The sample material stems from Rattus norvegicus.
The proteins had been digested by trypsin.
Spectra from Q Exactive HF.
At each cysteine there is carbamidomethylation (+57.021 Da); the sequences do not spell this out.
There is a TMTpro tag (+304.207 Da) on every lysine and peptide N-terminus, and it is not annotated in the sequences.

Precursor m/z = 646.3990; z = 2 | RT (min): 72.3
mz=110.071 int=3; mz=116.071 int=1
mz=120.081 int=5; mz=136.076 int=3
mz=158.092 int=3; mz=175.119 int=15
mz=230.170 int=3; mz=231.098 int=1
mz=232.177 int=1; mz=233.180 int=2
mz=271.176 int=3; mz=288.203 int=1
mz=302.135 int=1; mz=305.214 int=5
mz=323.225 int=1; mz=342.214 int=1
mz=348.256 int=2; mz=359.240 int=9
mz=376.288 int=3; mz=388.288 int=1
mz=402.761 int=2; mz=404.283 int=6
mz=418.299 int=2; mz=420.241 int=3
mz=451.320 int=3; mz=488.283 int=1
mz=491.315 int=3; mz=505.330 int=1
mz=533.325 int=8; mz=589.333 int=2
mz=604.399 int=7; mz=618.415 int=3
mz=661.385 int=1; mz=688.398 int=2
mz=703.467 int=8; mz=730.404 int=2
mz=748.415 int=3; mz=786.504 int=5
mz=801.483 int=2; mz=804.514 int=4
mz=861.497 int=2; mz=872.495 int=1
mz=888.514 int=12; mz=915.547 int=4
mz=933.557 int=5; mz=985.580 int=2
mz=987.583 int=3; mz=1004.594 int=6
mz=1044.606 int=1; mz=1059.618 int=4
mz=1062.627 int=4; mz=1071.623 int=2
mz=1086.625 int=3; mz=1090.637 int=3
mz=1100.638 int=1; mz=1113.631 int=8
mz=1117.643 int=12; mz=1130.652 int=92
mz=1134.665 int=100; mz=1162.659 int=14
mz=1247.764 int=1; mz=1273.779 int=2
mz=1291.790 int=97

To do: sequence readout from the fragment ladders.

Precursor record: m/z 646.3990 | charge 2+ | neutral mass 1290.783 Da.

With water plus a proton (19.018) as the starting point, the y ladder from the C-terminus reads:
y1 175.119: +156.101 = R
y2 288.203: +113.084 = L/I
y3 359.240: +71.037 = A
y4 488.283: +129.043 = E
y5 589.333: +101.050 = T
y6 688.398: +99.065 = V
y7 801.483: +113.085 = L/I
y8 888.514: +87.031 = S
From the last y ion to the whole peptide (MH+): 403.28 = V with the terminal +304.21

b series, reading in from the N-terminus, initial value a proton (1.007):
b1 404.283: +403.276 = V with the terminal +304.21
b2 491.315: +87.032 = S
b3 604.399: +113.084 = L/I
b4 703.467: +99.068 = V
b5 804.514: +101.047 = T
b6 933.557: +129.043 = E
b7 1004.594: +71.037 = A
Subtract the last b ion from the whole peptide (MH+, less water): 269.19 = possibly L/I + R (order not shown)

VSLVTEALR, calculated mass 1290.783 Da, is the peptide that was matched. Note that the steps do not separate L from I.

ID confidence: 99%
Interpreted peaks:
* 158.092 = y1-NH3
* 175.119 = y1
* 271.176 = y2-NH3
* 288.203 = y2
* 305.214 = intact tag
* 342.214 = y3-NH3
* 359.240 = y3
* 376.288 = a1
* 404.283 = b1
* 488.283 = y4
* 491.315 = b2
* 589.333 = y5
* 604.399 = b3
* 688.398 = y6
* 703.467 = b4
* 786.504 = b5-H2O
* 801.483 = y7
* 804.514 = b5
* 888.514 = y8
* 915.547 = b6-H2O
* 933.557 = b6
* 1004.594 = b7
* 1291.790 = prec